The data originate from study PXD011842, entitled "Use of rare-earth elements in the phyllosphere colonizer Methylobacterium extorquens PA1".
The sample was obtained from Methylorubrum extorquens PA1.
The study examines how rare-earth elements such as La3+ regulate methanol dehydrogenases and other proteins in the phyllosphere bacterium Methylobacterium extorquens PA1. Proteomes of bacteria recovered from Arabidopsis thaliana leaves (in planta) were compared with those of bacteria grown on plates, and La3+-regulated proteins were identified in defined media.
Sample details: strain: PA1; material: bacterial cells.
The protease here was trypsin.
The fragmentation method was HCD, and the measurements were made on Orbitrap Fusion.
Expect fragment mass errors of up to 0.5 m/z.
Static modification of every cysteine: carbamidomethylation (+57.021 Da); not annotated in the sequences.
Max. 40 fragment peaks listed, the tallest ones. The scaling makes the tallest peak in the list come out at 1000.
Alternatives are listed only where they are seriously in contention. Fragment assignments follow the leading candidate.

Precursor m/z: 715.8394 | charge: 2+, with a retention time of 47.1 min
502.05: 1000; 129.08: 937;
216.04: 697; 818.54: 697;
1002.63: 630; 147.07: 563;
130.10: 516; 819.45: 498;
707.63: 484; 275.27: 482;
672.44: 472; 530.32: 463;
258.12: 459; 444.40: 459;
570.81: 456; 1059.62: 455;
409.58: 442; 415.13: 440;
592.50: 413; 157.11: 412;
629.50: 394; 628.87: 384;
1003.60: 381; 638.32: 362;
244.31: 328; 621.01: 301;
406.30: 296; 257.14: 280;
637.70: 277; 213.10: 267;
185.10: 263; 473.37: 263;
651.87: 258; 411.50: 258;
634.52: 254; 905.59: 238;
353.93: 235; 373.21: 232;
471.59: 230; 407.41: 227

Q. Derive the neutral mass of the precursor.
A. 1429.664 Da, from (m/z − 1.00728) × 2.

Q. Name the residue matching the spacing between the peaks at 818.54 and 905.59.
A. Gap: 87.05 | Match: serine (S) | Residue mass: 87.03

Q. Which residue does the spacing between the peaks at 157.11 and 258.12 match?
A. The residue matching the gap of 101.01 is threonine (T), residue mass 101.05.

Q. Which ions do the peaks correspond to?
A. 147.07 y1; 275.27 y2; 406.30 y3; 592.50 y4; 818.54 y6; 905.59 y7; 1002.63 y8; 502.05 y8 2+; 1059.62 y9; 530.32 y9 2+; 637.70 y11 2+; 157.11 b2; 258.12 b3; 257.14 y2-H2O; 411.50 b5-H2O; 129.08 a2 or y1-H2O; 1003.60 y8 iso1

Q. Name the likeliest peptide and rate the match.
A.
* GVTNGPSPEWMQK (99%)

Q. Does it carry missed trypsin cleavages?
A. None were missed.

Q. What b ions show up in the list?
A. b2 and b3.